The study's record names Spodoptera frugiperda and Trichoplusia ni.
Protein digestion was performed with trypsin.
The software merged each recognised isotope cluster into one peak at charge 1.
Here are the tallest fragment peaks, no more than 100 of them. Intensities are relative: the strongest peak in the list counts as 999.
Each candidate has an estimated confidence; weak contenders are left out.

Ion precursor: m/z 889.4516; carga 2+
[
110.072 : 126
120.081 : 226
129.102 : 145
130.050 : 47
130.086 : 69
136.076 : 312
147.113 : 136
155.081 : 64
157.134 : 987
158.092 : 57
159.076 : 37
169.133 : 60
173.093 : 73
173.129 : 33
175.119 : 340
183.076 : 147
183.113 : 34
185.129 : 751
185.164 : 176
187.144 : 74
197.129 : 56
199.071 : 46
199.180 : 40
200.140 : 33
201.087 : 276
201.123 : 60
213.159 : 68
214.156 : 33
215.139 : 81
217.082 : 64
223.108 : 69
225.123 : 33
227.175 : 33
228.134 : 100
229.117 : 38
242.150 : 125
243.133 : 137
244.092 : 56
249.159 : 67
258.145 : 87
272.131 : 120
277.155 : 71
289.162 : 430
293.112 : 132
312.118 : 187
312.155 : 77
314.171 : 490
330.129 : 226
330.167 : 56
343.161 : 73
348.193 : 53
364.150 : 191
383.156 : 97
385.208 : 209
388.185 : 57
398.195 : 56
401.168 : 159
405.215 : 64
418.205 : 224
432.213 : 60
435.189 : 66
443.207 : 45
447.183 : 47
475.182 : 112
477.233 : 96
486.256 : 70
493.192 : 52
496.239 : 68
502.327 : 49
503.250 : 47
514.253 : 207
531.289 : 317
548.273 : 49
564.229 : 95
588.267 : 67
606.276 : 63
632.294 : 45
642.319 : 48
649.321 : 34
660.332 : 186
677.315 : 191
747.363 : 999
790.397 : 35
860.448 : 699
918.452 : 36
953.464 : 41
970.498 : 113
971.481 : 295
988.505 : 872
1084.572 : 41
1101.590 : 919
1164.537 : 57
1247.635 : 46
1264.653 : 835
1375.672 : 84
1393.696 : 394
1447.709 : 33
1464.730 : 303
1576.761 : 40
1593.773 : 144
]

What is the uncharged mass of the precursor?
Mass (neutral) 1776.889 Da, computed as (m/z − 1.00728) × 2.

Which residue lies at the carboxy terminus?
R, that is, arginine.

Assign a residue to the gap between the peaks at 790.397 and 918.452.
That is a gap of 128.055, so it matches glutamine (Q) (residue mass 128.059).

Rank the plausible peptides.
{"AIEAEYLQISEIENR": "confident"}

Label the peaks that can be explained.
- y(1), 175.119
- y(2), 289.162
- y(3), 418.205
- y(4), 531.289
- y(5), 660.332
- y(6), 747.363
- y(7), 860.448
- y(8), 988.505
- y(9), 1101.590
- y(10), 1264.653
- y(11), 1393.696
- y(12), 1464.730
- y(13), 1593.773
- b(2), 185.129
- b(3), 314.171
- b(4), 385.208
- b(5), 514.253
- b(6), 677.315
- b(7), 790.397
- b(8), 918.452
- y(1)-NH3, 158.092
- y(5)-H2O, 642.319
- y(8)-H2O, 970.498
- y(8)-NH3, 971.481
- y(9)-NH3, 1084.572
- y(12)-NH3, 1447.709
- y(13)-NH3, 1576.761
- b(5)-H2O, 496.239
- a(2), 157.134
- a(5), 486.256
- a(6), 649.321
- int(EA-CO), 173.093
- int(IS-CO), 173.129
- int(EA-H2O), 183.076
- int(IS-H2O), 183.113
- int(SE-H2O), 199.071
- int(EA), 201.087
- int(IS), 201.123
- int(LQ-CO), 214.156
- int(IE-CO), 215.139
- int(SE), 217.082
- int(IE-H2O), 225.123
- int(LQ), 242.150
- int(IE), 243.133
- int(EN), 244.092
- int(YL-CO), 249.159
- int(YL), 277.155
- int(EY), 293.112
- int(EAE-H2O), 312.118
- int(ISE-H2O), 312.155
- int(EAE), 330.129
- int(ISE), 330.167
- int(AEY), 364.150
- int(YLQ), 405.215
- int(AEYL), 477.233
- int(EAEY), 493.192
- imm. Y, 136.076

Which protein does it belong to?
Myb-like protein A (LOC126911280, A0A9R0EZ60, Spodoptera frugiperda), residues 933 to 947 (shared; other genes: 1).

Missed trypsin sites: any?
None present.